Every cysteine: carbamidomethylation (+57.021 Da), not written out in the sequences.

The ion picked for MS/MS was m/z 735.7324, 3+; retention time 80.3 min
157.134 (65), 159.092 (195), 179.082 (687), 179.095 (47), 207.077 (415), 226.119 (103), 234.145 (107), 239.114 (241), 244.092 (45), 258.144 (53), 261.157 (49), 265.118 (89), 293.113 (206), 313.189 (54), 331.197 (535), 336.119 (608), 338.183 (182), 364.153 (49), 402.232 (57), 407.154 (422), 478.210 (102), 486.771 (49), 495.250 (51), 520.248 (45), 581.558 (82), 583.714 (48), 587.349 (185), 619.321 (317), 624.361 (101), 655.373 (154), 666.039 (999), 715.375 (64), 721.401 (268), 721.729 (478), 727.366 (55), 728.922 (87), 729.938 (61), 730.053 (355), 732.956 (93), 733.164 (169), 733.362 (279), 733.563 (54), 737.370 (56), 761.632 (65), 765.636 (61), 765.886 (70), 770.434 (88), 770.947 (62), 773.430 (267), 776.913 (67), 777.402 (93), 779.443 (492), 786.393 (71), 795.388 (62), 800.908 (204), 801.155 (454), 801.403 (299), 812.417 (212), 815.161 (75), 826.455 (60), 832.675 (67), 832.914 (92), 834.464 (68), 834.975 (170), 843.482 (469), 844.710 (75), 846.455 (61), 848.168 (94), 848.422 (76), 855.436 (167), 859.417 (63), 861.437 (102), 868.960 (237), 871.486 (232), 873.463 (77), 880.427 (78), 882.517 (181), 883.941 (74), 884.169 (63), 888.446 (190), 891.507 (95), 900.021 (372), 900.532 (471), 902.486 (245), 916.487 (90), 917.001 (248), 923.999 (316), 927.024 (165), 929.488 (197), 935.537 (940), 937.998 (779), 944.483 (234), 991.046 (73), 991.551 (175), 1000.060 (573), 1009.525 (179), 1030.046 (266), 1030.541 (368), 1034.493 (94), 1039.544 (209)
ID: (carb)-YEALQTFARTVARGPVAPSK
Match confidence: confident, 99%
Alternatives: nothing close
Elemental formula: C98H157N29O29 | Calculated mass: 2204.1702 Da | Precursor mass error: +2.3 ppm | Bond coverage: 12 of 19 | Taxon: Homo sapiens
What each peak is:
- y2, 234.145
- y3, 331.197
- y4, 402.232
- y7, 655.373
- y9, 882.517
- y14^2, 728.922
- y15^2, 779.443
- y16^2, 843.482
- y17^2, 900.021
- y18^2, 935.537
- y19^2, 1000.060
- b1, 207.077
- b2, 336.119
- b3, 407.154
- b4, 520.248
- b16^2, 902.486
- b17^2, 937.998
- b19^2, 1030.046
- y3-H2O, 313.189
- y15-H2O^2, 770.434
- y16-H2O^2, 834.464
- y16-NH3^2, 834.975
- y17-NH3^2, 891.507
- y18-NH3^2, 927.024
- y19-H2O^2, 991.046
- y19-NH3^2, 991.551
- b17-NH3^2, 929.488
- a1, 179.082
- precursor-NH3^3, 730.053
- b19^2 13C, 1030.541

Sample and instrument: Sample organism: Homo sapiens. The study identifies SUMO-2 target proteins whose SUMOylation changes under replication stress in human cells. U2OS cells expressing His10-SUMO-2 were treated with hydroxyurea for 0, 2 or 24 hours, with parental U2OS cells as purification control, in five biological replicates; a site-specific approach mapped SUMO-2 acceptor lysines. Protein cleavage by trypsin. Fragmentation = HCD.